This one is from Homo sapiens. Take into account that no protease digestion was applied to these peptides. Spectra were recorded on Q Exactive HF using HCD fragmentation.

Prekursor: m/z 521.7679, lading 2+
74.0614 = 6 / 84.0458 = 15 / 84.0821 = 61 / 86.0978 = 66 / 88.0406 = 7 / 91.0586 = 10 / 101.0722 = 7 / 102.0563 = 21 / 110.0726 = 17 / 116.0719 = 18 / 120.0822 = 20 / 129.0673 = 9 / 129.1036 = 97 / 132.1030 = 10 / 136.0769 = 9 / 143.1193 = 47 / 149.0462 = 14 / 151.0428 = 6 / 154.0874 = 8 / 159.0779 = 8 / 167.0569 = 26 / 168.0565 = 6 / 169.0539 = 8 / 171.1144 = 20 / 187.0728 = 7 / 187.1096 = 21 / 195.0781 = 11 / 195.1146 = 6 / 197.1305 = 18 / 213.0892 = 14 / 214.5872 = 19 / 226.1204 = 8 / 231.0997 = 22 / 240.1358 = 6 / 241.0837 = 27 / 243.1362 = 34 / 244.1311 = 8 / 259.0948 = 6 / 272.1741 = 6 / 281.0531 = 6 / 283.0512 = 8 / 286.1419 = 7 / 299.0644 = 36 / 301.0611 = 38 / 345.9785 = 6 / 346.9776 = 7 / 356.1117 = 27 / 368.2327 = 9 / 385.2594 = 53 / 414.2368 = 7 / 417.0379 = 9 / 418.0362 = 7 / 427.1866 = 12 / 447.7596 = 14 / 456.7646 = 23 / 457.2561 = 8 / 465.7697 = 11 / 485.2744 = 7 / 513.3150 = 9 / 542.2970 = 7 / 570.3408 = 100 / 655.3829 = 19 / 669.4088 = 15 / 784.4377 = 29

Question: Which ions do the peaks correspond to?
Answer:
132.1030: y1 +L
385.2594: y3 +PR
513.3150: y4 +Q
570.3408: y5 +G
669.4088: y6 +V
784.4377: y7 +D
259.0948: b2 +EE
368.2327: y3-NH3
241.0837: b2-H2O
356.1117: b3-H2O
102.0563: a1
231.0997: a2
84.0458: immonium E-H2O
86.0978: immonium L/I
88.0406: immonium D
101.0722: immonium Q

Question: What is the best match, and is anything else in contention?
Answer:
- EEDVGQPRL 0.99